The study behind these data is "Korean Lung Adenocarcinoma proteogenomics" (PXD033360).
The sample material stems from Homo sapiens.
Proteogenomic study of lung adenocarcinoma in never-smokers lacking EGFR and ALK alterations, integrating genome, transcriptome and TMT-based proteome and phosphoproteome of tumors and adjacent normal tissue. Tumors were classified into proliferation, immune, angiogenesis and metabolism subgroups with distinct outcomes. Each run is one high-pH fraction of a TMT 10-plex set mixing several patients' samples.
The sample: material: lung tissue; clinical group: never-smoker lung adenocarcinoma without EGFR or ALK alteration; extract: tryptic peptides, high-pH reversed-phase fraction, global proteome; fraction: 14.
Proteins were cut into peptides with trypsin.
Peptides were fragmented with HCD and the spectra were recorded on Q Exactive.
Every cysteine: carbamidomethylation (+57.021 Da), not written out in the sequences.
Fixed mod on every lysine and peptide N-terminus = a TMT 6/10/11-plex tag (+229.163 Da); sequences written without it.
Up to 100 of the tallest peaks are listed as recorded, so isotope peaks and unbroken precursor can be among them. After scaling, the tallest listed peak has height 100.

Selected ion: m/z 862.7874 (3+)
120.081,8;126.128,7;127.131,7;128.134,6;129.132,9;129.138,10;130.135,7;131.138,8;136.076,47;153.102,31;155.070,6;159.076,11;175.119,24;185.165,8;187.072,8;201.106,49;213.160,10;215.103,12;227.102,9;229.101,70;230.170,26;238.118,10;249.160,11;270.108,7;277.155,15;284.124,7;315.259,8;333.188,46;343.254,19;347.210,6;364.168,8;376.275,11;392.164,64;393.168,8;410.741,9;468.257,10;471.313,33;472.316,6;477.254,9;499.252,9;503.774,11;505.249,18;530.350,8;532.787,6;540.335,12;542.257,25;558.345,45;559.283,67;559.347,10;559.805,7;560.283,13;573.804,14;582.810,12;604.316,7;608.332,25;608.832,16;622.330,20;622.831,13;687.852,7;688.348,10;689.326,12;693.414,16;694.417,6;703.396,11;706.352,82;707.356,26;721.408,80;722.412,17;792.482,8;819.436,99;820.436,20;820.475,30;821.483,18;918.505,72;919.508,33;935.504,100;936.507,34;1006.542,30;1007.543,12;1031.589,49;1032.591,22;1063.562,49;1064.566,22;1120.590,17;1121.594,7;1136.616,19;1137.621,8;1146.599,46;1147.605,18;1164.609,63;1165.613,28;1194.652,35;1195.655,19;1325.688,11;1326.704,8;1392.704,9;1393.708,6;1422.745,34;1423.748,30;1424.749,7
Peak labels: 175.119 [y1 +R]; 333.188 [y3 +GT]; 559.283 [y5 +PE]; 706.352 [y6 +F]; 819.436 [y7 +I]; 918.505 [y8 +V]; 1031.589 [y9 +L]; 1194.652 [y10 +Y]; 1325.688 [y11 +M]; 1422.745 [y12 +P]; 343.254 [b1 +L]; 471.313 [b2 +Q]; 558.345 [b3 +S]; 721.408 [b4 +Y]; 820.475 [b5 +V]; 935.504 [b6 +D]; 1006.542 [b7 +A]; 1063.562 [b8 +G]; 1164.609 [b9 +T]; 1392.704 [b11 +PM]; 542.257 [y5-17]; 688.348 [y6-18]; 689.326 [y6-17]; 540.335 [b3-18]; 703.396 [b4-18]; 1146.599 [b9-18]; 315.259 [a1]; 530.350 [a3]; 693.414 [a4]; 792.482 [a5]; 1136.616 [a9]; 159.076 [GT internal]; 185.165 [LV-28 internal]; 187.072 [DA internal]; 201.106 [PM-28 internal]; 213.160 [LV internal]; 215.103 [VD internal]; 227.102 [PE internal]; 229.101 [PM internal]; 249.160 [YL-28 internal]; 277.155 [YL internal]; 284.124 [PEG internal]; 392.164 [PMY internal]; 505.249 [PMYL internal]; 604.316 [PMYLV internal]; 120.081 [imm. F]; 136.076 [imm. Y]; 230.170 [tag ion]; 126.128 [tag reporter]; 127.131 [tag reporter]; 128.134 [tag reporter]; 129.132 [tag reporter]; 129.138 [tag reporter]; 130.135 [tag reporter]; 131.138 [tag reporter]; 393.168 [PMY internal 13C]; 472.316 [b2 13C]; 559.347 [b3 13C]; 560.283 [y5 13C]; 694.417 [a4 13C]; 707.356 [y6 13C]; 722.412 [b4 13C]; 820.436 [y7 13C]; 821.483 [b5 13C]; 919.508 [y8 13C]; 936.507 [b6 13C]; 1007.543 [b7 13C]; 1032.591 [y9 13C]; 1064.566 [b8 13C]; 1137.621 [a9 13C]; 1147.605 [b9-18 13C]; 1165.613 [b9 13C]; 1195.655 [y10 13C]; 1393.708 [b11 13C]; 1423.748 [y12 13C]; 1424.749 [y12 13C2]
Peptide call: LQSYVDAGTPMYLVIFPEGTR
Confidence in the match: 99%
Alternatives: none in contention
Monoisotopic mass: 2585.3403 Da
Cleavages seen: 18 of 20
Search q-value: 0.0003
Source protein: 1-acyl-sn-glycerol-3-phosphate acyltransferase epsilon (AGPAT5, Q9NUQ2)
Position in protein: 156-176
Taxon: Homo sapiens
Stretches of unproven order: P17-E18, G19-T20